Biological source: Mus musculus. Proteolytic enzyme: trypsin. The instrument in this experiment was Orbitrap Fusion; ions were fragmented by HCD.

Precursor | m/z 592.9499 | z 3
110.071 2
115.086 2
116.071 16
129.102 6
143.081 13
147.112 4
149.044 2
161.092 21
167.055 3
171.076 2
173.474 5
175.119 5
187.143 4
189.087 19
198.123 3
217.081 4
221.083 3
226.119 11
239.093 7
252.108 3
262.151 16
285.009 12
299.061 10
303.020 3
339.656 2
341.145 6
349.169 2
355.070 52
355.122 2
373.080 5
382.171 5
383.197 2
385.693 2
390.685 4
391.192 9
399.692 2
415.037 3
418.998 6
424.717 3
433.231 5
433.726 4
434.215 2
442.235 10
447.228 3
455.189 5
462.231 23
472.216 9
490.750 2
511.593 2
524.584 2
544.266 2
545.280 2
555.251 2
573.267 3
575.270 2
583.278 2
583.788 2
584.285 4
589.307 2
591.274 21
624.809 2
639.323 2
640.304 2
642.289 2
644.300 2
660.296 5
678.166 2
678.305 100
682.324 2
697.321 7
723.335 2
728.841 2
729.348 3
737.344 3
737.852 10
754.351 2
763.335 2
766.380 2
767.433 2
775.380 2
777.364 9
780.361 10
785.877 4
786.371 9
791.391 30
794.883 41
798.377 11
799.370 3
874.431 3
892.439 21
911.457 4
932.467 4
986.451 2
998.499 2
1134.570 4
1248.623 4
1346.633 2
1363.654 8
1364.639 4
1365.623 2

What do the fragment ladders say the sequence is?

Precursor neutral mass is 1775.828 Da (m/z 592.9499, charge state 3+).

y-ion ladder, read starting at the C-terminus, from H2O plus a proton (19.018):
y1 175.119: +156.101 = R
y2 262.151: +87.032 = S
y3 391.192: +129.041 = E
y4 462.231: +71.039 = A
y5 591.274: +129.043 = E
y6 678.305: +87.031 = S
y7 791.391: +113.086 = L/I
y8 892.439: +101.048 = T
y? 1134.570: +242.131 = perhaps E + L/I, or K + N (order unknown)
y? 1248.623: +114.053 = N
y? 1363.654: +115.031 = D
The gap from the last y ion to the whole peptide (MH+) is 413.18, which corresponds to a gap, not read here

Here is the b series, read from the N-terminus and starting from a proton (1.007):
b2 189.087: +188.080 = perhaps G + M, or S + T (order unknown)
b? 986.451: +797.364 = a gap, not read here

Across the two ladders, b 189.087 to the complement of y 1363.654: 225.10 = perhaps P + Q (order unknown)

That gives {188.080}{225.10}DN{242.131}TLSEAESR; these steps do not settle the rest. L = Leu or Ile.

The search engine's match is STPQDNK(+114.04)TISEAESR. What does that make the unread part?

The gap of 188.080 is ST, calculated 188.080.
The gap of 225.10 is PQ, calculated 225.111.
The gap of 242.131 is K(+114.04), calculated 242.138.
Calculated mass 1775.829 Da; observed 1775.828 Da.

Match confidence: confident
Explained peaks: 161.092 -> a2; 171.076 -> b2-H2O; 175.119 -> y1; 189.087 -> b2; 198.123 -> PQ-CO internal; 217.081 -> SE internal; 226.119 -> PQ internal; 262.151 -> y2; 339.656 -> y6²⁺; 341.145 -> PQD internal; 391.192 -> y3; 455.189 -> PQDN internal; 462.231 -> y4; 472.216 -> DNK(+114.04) internal; 573.267 -> y5-H2O; 591.274 -> y5; 624.809 -> y10²⁺; 660.296 -> y6-H2O; 678.305 -> y6; 682.324 -> y11²⁺; 737.344 -> y12-H2O²⁺; 737.852 -> y12-NH3²⁺; 785.877 -> y13-H2O²⁺; 786.371 -> y13-NH3²⁺; 791.391 -> y7; 794.883 -> y13²⁺; 798.377 -> PQDNK(+114.04)T internal; 874.431 -> y8-H2O; 892.439 -> y8; 986.451 -> b8; 1134.570 -> y9; 1248.623 -> y10; 1346.633 -> y11-NH3; 1363.654 -> y11